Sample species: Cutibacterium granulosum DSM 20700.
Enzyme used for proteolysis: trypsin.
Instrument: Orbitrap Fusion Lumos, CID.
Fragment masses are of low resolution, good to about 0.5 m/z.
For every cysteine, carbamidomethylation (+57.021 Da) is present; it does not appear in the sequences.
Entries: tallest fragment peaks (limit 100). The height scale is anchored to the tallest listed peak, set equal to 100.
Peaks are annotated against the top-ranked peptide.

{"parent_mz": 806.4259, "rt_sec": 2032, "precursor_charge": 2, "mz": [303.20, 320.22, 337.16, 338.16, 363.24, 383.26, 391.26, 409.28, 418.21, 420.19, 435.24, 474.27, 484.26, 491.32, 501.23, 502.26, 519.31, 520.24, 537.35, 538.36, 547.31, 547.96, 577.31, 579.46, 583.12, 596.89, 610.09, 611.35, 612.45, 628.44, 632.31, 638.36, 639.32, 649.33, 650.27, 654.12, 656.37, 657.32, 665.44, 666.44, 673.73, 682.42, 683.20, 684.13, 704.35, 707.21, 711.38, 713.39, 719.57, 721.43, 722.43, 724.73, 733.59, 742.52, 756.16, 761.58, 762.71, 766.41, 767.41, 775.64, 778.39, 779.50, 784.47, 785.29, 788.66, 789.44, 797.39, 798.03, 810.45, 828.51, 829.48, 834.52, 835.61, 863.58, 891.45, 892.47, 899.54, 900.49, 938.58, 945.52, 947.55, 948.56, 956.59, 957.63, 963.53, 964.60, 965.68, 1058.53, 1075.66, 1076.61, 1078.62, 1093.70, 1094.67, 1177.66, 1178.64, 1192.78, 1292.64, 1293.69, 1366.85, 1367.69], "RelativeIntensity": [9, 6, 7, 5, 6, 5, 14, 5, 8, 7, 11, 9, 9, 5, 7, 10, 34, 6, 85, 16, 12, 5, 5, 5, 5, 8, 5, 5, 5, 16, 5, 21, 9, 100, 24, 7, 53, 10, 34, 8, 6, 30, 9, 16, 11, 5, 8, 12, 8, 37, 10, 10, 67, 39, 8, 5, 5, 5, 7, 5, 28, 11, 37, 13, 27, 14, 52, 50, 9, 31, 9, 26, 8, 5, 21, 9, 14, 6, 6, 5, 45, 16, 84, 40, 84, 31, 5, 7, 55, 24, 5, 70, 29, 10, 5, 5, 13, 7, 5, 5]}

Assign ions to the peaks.
y3 (383.26), y5 (537.35), y6 (665.44), y7 (828.51), y8 (899.54), y9 (956.59), y10 (1093.70), y10 2+ (547.31), y11 (1192.78), y11 2+ (596.89), y13 2+ (682.42), b4 (420.19), b5 (519.31), b6 (656.37), b7 (713.39), b8 (784.47), b9 (947.55), b9 2+ (474.27), b10 (1075.66), b13 (1366.85), b13 2+ (684.13), b14 2+ (733.59), y9-H2O (938.58), b5-H2O (501.23), b5-NH3 (502.26), b6-H2O (638.36), b8-H2O (766.41), b8-NH3 (767.41), b10-NH3 (1058.53), a5 (491.32), a6 (628.44), precursor-H2O 2+ (797.39), y5 isotope (538.36), b6 isotope (657.32), y6 isotope (666.44), b8 isotope (785.29), y7 isotope (829.48), y8 isotope (900.49), b9 isotope (948.56), y9 isotope (957.63), y10 isotope (1094.67), b13 isotope (1367.69)

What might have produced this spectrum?
1) TFGNVHGAYKPGHVK (near certain)

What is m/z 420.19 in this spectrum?
The peak at m/z 420.19 is the ion b4, which here means the first 4 residues (TFGN), charge 1+.

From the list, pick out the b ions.
b4, b5, b6, b7, b8, b9, b10, b13 and b14.

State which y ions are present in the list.
y3, y5, y6, y7, y8, y9, y10, y11 and y13.

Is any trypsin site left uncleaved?
No.